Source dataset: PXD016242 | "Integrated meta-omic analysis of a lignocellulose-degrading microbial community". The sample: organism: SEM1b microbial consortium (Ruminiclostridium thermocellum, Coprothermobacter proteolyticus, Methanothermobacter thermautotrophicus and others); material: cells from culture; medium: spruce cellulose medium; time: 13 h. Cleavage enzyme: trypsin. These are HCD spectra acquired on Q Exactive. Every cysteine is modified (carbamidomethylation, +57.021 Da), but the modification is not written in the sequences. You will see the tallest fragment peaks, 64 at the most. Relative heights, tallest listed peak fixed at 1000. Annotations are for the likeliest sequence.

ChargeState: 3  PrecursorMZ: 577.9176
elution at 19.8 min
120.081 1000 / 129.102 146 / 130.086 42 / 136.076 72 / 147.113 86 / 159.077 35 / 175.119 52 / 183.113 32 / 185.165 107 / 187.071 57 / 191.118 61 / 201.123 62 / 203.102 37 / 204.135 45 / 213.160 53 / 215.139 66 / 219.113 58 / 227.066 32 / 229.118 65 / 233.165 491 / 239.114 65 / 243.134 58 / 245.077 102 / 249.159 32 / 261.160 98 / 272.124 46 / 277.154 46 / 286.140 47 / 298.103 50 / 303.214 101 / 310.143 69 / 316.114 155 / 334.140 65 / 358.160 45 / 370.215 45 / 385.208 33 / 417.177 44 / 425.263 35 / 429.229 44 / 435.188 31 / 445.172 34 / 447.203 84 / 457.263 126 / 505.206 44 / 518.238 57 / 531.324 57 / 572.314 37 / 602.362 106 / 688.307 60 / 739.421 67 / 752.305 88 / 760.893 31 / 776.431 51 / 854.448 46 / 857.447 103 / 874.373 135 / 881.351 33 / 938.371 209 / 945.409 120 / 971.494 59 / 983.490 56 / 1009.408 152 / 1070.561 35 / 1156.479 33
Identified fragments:
147.113,y1 +K
310.143,y2 +M(+31.99)
447.203,y3 +H
518.238,y4 +A
752.305,y6 +SM(+15.99)
881.351,y7 +E
938.371,y8 +G
1009.408,y9 +A
505.206,y9²⁺
1156.479,y10 +F
261.160,b2 +FL
129.102,y1-H2O
130.086,y1-NH3
688.307,y6-CH4SO
874.373,y8-CH4SO
945.409,y9-CH4SO
233.165,a2
159.077,int. DA-CO
187.071,int. DA
191.118,int. AF-CO
215.139,int. LE-CO
219.113,int. AF
227.066,int. ED-H2O
243.134,int. LE
245.077,int. ED
298.103,int. EDA-H2O
316.114,int. EDA
334.140,int. DAF
358.160,int. LED
120.081,imm(F)
Putative peptide: FLEDAFAGESM(+15.99)AHM(+31.99)K 0.90
Modified residues: oxidation on M11 and dioxidation on M14 | Theoretical neutral mass: 1730.7280 Da | Explained intensity: 66% | Bond coverage: 10 of 14 | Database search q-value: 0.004 | Protein: Chain A, Rubrerythrin From Pyrococcus Furiosus (COPRO5265_0476, B5Y7T8) | Protein positions: 8-22 | Order not fixed by the main ion series: F1-L2, E3-A5, S10-M11